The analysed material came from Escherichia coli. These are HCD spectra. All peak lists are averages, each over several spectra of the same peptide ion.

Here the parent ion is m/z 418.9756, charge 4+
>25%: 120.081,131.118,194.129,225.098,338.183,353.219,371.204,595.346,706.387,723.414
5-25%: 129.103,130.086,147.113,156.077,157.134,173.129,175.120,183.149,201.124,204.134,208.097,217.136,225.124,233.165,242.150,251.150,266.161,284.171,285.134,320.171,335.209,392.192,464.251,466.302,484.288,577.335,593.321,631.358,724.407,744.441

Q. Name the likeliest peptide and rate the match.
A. SLHFSQTQLFLSHK - 0.99

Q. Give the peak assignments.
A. 120.081 is imm F, 129.103 is y1-H2O, 130.086 is y1-NH3, 147.113 is y1, 173.129 is a2, 201.124 is b2, 266.161 is y2-H2O, 284.171 is y2, 320.171 is b3-H2O, 338.183 is b3, 371.204 is y3, 392.192 is b7-H2O++, 484.288 is y4, 631.358 is y5, 744.441 is y6

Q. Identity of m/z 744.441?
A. m/z 744.441 corresponds to y6, i.e. the last 6 residues (LFLSHK), charge 1+.

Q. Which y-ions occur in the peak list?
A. y1, y2, y3, y4, y5 and y6.

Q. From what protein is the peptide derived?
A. Uncharacterized oxidoreductase YgjR (ygjR, P42599), residues 74 to 87.

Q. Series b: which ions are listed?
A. b2 and b3.